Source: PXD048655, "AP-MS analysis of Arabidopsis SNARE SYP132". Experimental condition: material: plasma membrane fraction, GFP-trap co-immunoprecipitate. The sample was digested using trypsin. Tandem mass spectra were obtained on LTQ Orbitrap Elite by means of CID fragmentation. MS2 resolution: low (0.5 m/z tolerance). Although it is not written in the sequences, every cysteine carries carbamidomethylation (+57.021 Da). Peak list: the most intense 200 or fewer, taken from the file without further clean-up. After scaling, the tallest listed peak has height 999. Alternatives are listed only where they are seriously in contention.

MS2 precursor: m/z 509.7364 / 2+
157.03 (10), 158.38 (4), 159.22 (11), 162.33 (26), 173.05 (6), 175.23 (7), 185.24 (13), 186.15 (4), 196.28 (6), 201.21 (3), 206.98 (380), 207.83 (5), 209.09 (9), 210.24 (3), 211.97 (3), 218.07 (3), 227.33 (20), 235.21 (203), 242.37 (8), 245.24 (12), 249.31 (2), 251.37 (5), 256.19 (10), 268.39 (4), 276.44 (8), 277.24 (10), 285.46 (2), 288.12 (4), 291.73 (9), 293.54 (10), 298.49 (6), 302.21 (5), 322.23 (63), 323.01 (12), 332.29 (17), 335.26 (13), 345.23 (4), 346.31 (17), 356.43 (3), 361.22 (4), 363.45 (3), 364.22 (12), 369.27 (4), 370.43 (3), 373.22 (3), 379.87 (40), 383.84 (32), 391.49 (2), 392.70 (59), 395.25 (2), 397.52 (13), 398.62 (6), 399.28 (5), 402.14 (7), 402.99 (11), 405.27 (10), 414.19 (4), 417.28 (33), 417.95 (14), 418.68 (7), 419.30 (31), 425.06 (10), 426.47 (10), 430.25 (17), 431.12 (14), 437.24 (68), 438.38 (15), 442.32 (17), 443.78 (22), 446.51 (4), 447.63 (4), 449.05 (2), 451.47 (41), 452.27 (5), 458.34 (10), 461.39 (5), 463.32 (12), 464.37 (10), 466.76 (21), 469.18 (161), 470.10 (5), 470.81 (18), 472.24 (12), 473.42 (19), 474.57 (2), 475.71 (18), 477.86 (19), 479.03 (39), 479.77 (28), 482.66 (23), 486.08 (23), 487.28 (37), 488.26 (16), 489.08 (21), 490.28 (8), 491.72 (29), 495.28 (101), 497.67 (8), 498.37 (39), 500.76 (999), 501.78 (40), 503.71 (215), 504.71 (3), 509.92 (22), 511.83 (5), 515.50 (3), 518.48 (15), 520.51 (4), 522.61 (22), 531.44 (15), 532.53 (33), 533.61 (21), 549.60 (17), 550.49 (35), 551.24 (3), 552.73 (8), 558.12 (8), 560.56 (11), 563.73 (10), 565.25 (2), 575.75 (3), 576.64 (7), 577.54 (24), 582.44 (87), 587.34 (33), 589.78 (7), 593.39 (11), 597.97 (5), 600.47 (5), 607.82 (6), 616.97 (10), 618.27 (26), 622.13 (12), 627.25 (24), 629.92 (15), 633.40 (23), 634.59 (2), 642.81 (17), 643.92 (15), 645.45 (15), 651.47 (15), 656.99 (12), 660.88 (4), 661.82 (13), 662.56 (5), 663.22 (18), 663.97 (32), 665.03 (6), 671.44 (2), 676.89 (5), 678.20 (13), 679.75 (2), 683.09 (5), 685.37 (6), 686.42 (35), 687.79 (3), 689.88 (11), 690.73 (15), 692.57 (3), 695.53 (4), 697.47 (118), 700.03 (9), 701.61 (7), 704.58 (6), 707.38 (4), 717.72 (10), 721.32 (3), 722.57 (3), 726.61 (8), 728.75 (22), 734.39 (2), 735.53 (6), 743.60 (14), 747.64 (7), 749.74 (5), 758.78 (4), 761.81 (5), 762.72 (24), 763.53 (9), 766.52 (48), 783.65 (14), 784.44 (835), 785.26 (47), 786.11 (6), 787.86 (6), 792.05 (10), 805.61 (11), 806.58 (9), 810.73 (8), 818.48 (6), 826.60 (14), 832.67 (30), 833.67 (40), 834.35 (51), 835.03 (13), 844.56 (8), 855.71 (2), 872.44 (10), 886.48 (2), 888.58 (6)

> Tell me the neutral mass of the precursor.
Mass (neutral) 1017.458 Da, computed as (m/z − 1.00728) × 2.

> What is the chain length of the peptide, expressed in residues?
The peptide has 8 residues.

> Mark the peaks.
- y3, 469.18
- y4, 582.44
- y5, 697.47
- y6, 784.44
- b2, 235.21
- b4, 437.24
- y6-H2O, 766.52
- b4-H2O, 419.30
- prec-H2O 2+, 500.76
- b4 M+1, 438.38
- y3 M+1, 470.10
- y6 M+1, 785.26

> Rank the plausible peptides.
* SFSDIM[Oxidation]FR [0.99]

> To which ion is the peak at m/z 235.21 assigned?
m/z: 235.21 | Ion: b2 | Description: the first 2 residues (SF), charge 1+

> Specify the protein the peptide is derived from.
Formate--tetrahydrofolate ligase (THFS, Q9SPK5), residues 187 to 194 (shared; other genes: 3).

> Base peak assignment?
Identity of m/z 500.76: prec-H2O 2+ - the whole peptide after loss of water.